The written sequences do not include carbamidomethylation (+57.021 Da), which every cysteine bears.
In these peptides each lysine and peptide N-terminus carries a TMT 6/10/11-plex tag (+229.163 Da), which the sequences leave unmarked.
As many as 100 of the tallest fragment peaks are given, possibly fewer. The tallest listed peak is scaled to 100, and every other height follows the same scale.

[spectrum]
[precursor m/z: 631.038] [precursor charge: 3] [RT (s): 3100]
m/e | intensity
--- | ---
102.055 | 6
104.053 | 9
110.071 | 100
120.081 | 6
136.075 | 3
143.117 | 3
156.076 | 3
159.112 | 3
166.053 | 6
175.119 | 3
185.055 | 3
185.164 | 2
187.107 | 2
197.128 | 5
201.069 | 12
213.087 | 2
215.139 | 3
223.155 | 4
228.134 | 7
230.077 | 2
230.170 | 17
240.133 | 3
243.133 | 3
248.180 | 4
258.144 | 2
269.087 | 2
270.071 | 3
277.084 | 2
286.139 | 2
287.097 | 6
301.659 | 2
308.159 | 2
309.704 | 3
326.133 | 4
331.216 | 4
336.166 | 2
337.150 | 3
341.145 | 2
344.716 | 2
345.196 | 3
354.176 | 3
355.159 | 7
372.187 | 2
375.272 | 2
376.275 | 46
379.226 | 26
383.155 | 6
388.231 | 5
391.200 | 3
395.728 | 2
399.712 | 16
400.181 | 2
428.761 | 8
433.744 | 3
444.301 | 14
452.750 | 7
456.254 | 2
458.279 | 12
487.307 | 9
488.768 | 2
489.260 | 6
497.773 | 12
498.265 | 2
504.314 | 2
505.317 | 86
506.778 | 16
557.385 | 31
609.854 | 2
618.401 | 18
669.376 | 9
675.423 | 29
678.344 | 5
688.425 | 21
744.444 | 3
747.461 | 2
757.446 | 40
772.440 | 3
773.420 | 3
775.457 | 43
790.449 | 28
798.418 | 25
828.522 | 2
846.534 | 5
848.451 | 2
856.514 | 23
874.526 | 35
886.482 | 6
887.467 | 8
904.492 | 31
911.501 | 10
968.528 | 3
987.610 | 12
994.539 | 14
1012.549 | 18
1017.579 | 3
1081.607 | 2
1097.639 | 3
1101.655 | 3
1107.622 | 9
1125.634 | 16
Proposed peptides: {"TLIMSVINN(deam)GIEK": "high, 99%"}
Backbone bonds with an ion: 12 of 12 | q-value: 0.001 | Protein match: TetR/AcrR family transcriptional regulator (DQK91_10310, A0A6P1ZGU6) | Position in protein: 128-140 | Observed mass: 1890.092 Da | Order not shown by the fragments: none
Fragment annotation:
376.275: y1
505.317: y2
618.401: y3
309.704: y3^2+
675.423: y4
790.449: y5
395.728: y5^2+
904.492: y6
452.750: y6^2+
1017.579: y7
331.216: b1
444.301: b2
557.385: b3
688.425: b4
775.457: b5
874.526: b6
987.610: b7
1101.655: b8
487.307: y2-H2O
772.440: y5-H2O
773.420: y5-NH3
886.482: y6-H2O
887.467: y6-NH3
757.446: b5-H2O
856.514: b6-H2O
747.461: a5
846.534: a6
159.112: internal-SV-CO
187.107: internal-SV
215.139: internal-IE-CO
228.134: internal-IN
230.077: internal-NN(deam)
243.133: internal-IE
286.139: internal-N(deam)GI
287.097: internal-NN(deam)G
400.181: internal-INN(deam)G
102.055: immonium E
104.053: immonium M
230.170: intact tag

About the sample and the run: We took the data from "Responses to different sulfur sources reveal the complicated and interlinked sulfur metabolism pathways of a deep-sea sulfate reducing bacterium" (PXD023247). organism=Oceanidesulfovibrio marinus. Recorded for this sample: run type: fraction series; strain: CS1; material: cells. Peptides were generated by digestion with trypsin. MS instrument: Q Exactive Plus | fragmentation: HCD.